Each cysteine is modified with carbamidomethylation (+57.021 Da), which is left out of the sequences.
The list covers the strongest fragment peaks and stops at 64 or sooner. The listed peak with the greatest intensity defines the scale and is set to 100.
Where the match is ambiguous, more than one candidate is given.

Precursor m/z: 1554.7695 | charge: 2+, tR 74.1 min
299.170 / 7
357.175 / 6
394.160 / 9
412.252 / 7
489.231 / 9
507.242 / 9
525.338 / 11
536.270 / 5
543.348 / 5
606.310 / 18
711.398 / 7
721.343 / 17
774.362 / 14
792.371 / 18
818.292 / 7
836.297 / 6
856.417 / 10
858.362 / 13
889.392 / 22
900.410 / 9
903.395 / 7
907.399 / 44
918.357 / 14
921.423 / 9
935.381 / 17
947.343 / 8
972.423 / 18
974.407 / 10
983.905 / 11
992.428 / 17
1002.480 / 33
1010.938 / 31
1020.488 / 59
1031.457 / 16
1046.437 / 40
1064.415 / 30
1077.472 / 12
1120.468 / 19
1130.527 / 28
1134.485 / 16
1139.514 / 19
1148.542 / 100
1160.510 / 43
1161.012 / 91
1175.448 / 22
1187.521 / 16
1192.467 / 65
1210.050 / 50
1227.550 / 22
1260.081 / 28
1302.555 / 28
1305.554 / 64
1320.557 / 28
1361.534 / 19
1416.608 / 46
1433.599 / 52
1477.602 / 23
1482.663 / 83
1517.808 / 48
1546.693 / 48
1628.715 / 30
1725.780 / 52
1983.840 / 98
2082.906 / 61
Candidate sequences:
1. YETLVDADLQGNYNEEEVEQLIQVALL: firm
Modifications: none | Elemental formula: C137H214N32O50 | Theoretical neutral mass: 3107.5187 Da | Mass error: +1.9 ppm | Matched intensity: 36% | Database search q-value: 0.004 | Neutral mass: 3107.524 Da
Marked peaks:
299.170 / 7 = int(LQG)
357.175 / 6 = int(DLQ)
394.160 / 9 = b3
412.252 / 7 = int(IQVA)
489.231 / 9 = b4-H2O
507.242 / 9 = b4
525.338 / 11 = n/a
536.270 / 5 = n/a
543.348 / 5 = y5
606.310 / 18 = b5
711.398 / 7 = n/a
721.343 / 17 = b6
774.362 / 14 = b7-H2O
792.371 / 18 = b7
818.292 / 7 = n/a
836.297 / 6 = n/a
856.417 / 10 = n/a
858.362 / 13 = n/a
889.392 / 22 = b8-H2O
900.410 / 9 = n/a
903.395 / 7 = n/a
907.399 / 44 = b8
918.357 / 14 = n/a
921.423 / 9 = n/a
935.381 / 17 = n/a
947.343 / 8 = n/a
972.423 / 18 = n/a
974.407 / 10 = n/a
983.905 / 11 = n/a
992.428 / 17 = n/a
1002.480 / 33 = b9-H2O
1010.938 / 31 = n/a
1020.488 / 59 = b9
1031.457 / 16 = n/a
1046.437 / 40 = n/a
1064.415 / 30 = n/a
1077.472 / 12 = n/a
1120.468 / 19 = n/a
1130.527 / 28 = b10-H2O
1134.485 / 16 = n/a
1139.514 / 19 = n/a
1148.542 / 100 = b10
1160.510 / 43 = n/a
1161.012 / 91 = n/a
1175.448 / 22 = n/a
1187.521 / 16 = n/a
1192.467 / 65 = n/a
1210.050 / 50 = n/a
1227.550 / 22 = n/a
1260.081 / 28 = n/a
1302.555 / 28 = n/a
1305.554 / 64 = n/a
1320.557 / 28 = n/a
1361.534 / 19 = n/a
1416.608 / 46 = n/a
1433.599 / 52 = n/a
1477.602 / 23 = n/a
1482.663 / 83 = b13
1517.808 / 48 = n/a
1546.693 / 48 = n/a
1628.715 / 30 = n/a
1725.780 / 52 = n/a
1983.840 / 98 = b17
2082.906 / 61 = b18

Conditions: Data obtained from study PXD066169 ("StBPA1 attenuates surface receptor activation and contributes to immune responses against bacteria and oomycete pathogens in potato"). Derived from Solanum tuberosum. The study examines how the potato immune regulator StBPA1 controls pattern-recognition receptor signalling and resistance to bacterial wilt and late blight. This run is an in vitro kinase assay in which recombinant GST-StBPA was incubated with the MBP-StBAK1 kinase domain, and phosphorylation sites on StBPA were mapped by LC-MS/MS. GST-StBPA incubated with MBP-StBAK1 kinase domain (30°C, 40 min); FASP digestion with DTT/IAM and trypsin; nanoAcquity nanoLC on a C18 column with a 65 min gradient; Q Exactive, data-dependent top-10 MS/MS. Recorded for this sample: material: recombinant protein (GST-StBPA) in vitro kinase reaction; treatment: MBP-StBAK1 kinase domain. The sample was digested using trypsin. Spectra from Q Exactive.